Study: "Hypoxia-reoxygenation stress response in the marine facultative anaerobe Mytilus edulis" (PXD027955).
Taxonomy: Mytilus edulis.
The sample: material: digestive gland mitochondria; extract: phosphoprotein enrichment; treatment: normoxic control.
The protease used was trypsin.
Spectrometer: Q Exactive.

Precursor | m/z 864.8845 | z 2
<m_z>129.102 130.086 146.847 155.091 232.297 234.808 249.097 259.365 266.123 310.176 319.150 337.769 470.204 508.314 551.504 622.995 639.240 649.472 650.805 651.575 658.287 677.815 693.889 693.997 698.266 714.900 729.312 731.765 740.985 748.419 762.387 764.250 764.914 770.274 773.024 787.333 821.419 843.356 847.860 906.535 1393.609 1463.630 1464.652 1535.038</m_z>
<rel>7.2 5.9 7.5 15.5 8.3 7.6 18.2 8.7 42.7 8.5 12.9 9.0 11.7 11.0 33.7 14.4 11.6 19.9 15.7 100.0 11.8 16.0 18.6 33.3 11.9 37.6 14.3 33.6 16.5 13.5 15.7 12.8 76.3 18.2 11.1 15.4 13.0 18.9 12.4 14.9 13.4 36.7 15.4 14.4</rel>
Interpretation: HQAASEYVNASTC[Carbamidomethyl]YK 0.99
Modified residues: carbamidomethylation on C13
Monoisotopic mass: 1727.7573 Da
Cleavages seen: 7 of 14
Interpreted peaks: 310.176 is y2 | 470.204 is y3 | 658.287 is y5 | 729.312 is y6 | 843.356 is y7 | 1463.630 is y13 | 266.123 is b2 | 787.333 is b7 | 129.102 is y1-18 | 130.086 is y1-17 | 249.097 is b2-17 | 319.150 is b3-18